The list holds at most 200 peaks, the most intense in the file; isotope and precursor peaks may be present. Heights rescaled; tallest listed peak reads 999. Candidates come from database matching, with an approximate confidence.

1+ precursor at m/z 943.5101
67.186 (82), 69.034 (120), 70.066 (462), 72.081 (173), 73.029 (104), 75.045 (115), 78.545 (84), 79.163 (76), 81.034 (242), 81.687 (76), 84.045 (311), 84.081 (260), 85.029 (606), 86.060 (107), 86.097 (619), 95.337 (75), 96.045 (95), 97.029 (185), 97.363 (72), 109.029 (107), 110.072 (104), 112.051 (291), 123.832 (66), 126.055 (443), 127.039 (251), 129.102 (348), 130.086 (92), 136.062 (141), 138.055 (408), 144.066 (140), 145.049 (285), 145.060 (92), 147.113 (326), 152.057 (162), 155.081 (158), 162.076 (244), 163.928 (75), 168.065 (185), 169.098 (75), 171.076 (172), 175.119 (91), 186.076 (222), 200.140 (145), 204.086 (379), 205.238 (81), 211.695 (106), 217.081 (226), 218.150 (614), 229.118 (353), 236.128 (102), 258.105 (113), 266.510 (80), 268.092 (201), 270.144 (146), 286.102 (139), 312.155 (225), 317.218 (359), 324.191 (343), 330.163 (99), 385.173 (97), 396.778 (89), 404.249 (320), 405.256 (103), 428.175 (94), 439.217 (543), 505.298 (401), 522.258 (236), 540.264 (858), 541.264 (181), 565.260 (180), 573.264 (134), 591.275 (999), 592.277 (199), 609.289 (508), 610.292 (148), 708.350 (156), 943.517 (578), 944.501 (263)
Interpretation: (pyro)-QVLDTSVAK, 0.99
Elemental formula: C41H70N10O15
Monoisotopic mass: 942.5022 Da
Share of listed intensity explained: 40%
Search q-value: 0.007
From protein: Retroelement silencing factor 1 (RESF1, Q9HCM1)
Taxon: Homo sapiens
Precursor neutral mass: 942.503 Da
Order taken from the database: Q1-L3
Peak annotations: imm. V at 72.081; a(1) at 84.045; imm. K-NH3 at 84.081; imm. L/I at 86.097; y(1)-H2O at 129.102; y(1) at 147.113; y(2)-H2O at 200.140; y(2) at 218.150; internal-LDT-H2O at 312.155; y(3) at 317.218; b(3) at 324.191; internal-LDT at 330.163; y(4) at 404.249; y(4) 13C at 405.256; b(4) at 439.217; y(5) at 505.298; b(5)-H2O at 522.258; b(5) at 540.264; b(5) 13C at 541.264; b(6)-H2O at 609.289; b(6)-H2O 13C at 610.292; b(7)-H2O at 708.350

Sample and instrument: Derived from Homo sapiens. The sample: material: kidney tumour tissue; clinical group: renal cell carcinoma; extract: HLA class I immunopeptides (W6/32 immunoprecipitation); fraction: 11. Was there a digestion step? No, the peptides were measured without protease treatment. Acquisition was done on Q Exactive HF.